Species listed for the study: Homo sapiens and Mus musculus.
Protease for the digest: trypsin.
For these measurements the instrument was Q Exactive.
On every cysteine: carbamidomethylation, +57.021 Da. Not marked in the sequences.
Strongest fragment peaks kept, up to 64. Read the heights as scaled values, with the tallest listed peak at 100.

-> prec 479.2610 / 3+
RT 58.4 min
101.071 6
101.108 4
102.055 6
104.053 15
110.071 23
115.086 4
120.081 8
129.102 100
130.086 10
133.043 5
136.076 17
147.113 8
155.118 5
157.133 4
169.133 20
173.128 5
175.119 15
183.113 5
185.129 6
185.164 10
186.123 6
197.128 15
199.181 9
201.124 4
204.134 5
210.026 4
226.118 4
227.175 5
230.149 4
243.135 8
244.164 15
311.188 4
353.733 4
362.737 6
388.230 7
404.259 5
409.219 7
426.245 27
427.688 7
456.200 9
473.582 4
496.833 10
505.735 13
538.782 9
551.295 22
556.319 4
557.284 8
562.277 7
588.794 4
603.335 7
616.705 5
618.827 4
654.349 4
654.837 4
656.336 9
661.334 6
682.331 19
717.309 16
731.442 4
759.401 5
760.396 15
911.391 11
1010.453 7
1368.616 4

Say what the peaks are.
y1 +R at 175.12, y4 +PGP at 426.25, y5 +M at 557.28, y6 +C at 717.31, y7++ +H at 427.69, y8 +G at 911.39, y8++ at 456.20, y9 +V at 1010.45, y9++ at 505.74, y10++ +I at 562.28, y11++ +L at 618.83, y12++ +A at 654.35, y4-NH3 at 409.22, b2-NH3 at 183.11, a1 at 101.11, precursor-NH3+++ at 473.58, imm. M at 104.05, imm. H at 110.07, imm. C(cam) at 133.04

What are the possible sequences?
KALIVGHCMPGPR
Confidence: 99%

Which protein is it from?
Large ribosomal subunit protein uL14m (MRPL14, Q6P1L8, Homo sapiens), residues 83 to 95.